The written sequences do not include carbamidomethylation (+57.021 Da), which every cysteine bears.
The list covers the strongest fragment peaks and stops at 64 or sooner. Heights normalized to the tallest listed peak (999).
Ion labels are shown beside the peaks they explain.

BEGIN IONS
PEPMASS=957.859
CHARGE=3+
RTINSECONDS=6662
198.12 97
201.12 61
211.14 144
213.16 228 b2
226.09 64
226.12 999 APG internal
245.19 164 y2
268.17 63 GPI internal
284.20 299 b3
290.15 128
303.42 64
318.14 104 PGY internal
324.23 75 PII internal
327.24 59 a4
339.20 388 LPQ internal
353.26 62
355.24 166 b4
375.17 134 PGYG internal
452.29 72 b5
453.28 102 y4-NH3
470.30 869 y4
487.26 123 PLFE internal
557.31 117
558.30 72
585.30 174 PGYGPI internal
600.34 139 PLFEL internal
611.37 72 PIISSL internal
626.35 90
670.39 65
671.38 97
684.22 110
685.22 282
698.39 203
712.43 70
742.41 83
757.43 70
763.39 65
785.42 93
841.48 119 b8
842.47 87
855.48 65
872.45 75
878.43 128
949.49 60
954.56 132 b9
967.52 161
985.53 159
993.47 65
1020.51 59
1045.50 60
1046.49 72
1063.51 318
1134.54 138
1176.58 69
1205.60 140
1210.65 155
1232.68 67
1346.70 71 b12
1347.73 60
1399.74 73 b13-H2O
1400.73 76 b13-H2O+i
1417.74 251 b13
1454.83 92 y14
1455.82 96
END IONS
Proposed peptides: {"LVAAPLFELYDNAPGYGPIISSLPQLL": "fairly high"}
Modifications: none
Chemical formula: C137H211N29O38
Calculated monoisotopic mass: 2870.5470 Da
Share of listed intensity explained: 55%
Cleavages seen: 10 of 26
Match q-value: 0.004
From protein: Cleavage and polyadenylation specificity factor subunit 5 (NUDT21, O43809)
Protein positions: 193-219
Neutral mass: 2870.555 Da

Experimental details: Organism of origin: Homo sapiens. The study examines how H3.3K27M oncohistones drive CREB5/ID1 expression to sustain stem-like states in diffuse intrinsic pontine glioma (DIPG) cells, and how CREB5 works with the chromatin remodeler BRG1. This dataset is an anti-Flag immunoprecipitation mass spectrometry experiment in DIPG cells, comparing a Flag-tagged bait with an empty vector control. Whole cell lysates pulled down with anti-Flag affinity gel; eluates run on SDS-PAGE, Coomassie-stained, all bands excised and in-gel digested; LC-MS/MS on Q Exactive HF; proteins searched against human UniProt at 1% FDR. Recorded for this sample: material: cells; extract: anti-Flag immunoprecipitation. Proteins were digested with trypsin. Fragmentation: HCD; instrument: Q Exactive HF.